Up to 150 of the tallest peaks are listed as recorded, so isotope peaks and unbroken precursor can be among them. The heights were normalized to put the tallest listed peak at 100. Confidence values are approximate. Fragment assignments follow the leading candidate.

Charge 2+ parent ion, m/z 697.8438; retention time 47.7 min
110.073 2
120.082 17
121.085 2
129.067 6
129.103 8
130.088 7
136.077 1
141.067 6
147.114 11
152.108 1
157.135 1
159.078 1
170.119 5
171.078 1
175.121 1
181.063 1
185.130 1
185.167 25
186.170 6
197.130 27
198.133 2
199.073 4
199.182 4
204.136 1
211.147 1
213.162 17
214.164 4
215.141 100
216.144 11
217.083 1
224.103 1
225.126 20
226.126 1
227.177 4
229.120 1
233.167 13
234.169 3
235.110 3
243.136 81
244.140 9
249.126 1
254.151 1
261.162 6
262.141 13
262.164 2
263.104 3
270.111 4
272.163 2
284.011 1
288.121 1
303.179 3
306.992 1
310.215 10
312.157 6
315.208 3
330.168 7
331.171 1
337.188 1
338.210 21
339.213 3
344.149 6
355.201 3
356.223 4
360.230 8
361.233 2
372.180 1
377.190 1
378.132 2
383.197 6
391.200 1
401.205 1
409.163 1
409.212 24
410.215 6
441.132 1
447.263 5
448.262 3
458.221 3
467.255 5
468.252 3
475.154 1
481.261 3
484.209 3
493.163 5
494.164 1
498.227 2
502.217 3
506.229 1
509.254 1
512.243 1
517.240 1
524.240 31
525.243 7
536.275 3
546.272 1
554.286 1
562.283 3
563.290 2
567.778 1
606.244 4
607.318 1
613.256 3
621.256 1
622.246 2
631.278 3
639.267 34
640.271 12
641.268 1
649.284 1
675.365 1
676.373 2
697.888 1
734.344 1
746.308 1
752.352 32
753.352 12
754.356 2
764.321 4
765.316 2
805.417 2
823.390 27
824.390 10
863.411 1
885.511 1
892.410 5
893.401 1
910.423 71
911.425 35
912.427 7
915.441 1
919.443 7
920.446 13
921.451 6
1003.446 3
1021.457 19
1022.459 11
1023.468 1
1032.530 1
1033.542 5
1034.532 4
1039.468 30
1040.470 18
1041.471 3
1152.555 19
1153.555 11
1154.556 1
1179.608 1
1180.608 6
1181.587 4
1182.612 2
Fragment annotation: 147.114: y1 | 262.141: y2 | 409.212: y3 | 524.240: y4 | 639.267: y5 | 752.352: y6 | 823.390: y7 | 910.423: y8 | 1039.468: y9 | 1152.555: y10 | 243.136: b2 | 356.223: b3 | 129.103: y1-H2O | 130.088: y1-NH3 | 391.200: y3-H2O | 506.229: y4-H2O | 621.256: y5-H2O | 622.246: y5-NH3 | 734.344: y6-H2O | 892.410: y8-H2O | 893.401: y8-NH3 | 1021.457: y9-H2O | 567.778: y10-H2O++ | 225.126: b2-H2O | 338.210: b3-H2O | 467.255: b4-H2O | 554.286: b5-H2O | 215.141: a2 | 141.067: internal-SA-H2O | 157.135: internal-AL-CO | 159.078: internal-SA | 185.130: internal-AL | 199.073: internal-ES-H2O | 199.182: internal-LL-CO | 217.083: internal-ES | 227.177: internal-LL | 229.120: internal-LD | 235.110: internal-DF-CO | 254.151: internal-SAL-H2O | 263.104: internal-DF | 270.111: internal-ESA-H2O | 272.163: internal-SAL | 288.121: internal-ESA | 312.157: internal-LES-H2O | 330.168: internal-LES | 344.149: internal-LDD | 378.132: internal-DDF | 401.205: internal-LESA | 493.163: internal-DDFD | 120.082: imm(F) | 121.085: imm(F) iso1 | 216.144: a2 iso1 | 244.140: b2 iso1 | 331.171: internal-LES iso1 | 339.213: b3-H2O iso1 | 410.215: y3 iso1 | 494.164: internal-DDFD iso1 | 525.243: y4 iso1 | 640.271: y5 iso1 | 753.352: y6 iso1 | 754.356: y6 iso2 | 824.390: y7 iso1 | 911.425: y8 iso1 | 912.427: y8 iso2 | 1022.459: y9-H2O iso1 | 1023.468: y9-H2O iso2 | 1040.470: y9 iso1 | 1041.471: y9 iso2 | 1153.555: y10 iso1 | 1154.556: y10 iso2
Best match: ELLESALDDFDK (prob. 0.99)
PTMs: none; Chemical formula: C61H95N13O24; Calculated monoisotopic mass: 1393.6613 Da; Matched intensity: 74%; Cleavages seen: 10 of 11; Protein: Peroxisomal biogenesis factor 19 (PEX19, P40855); Location: 20-31; Taxon: Homo sapiens; Order not shown by the fragments: E1-L2
Another precursor seems to contribute: VIFIDELDSVGGK (2+), giving 204.136: y2 | 213.162: b2 | 360.230: b3 | 447.263: y5 | 919.443: y9 | 1032.530: b9

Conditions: The sample comes from Homo sapiens. MS/MS fragmentation: HCD.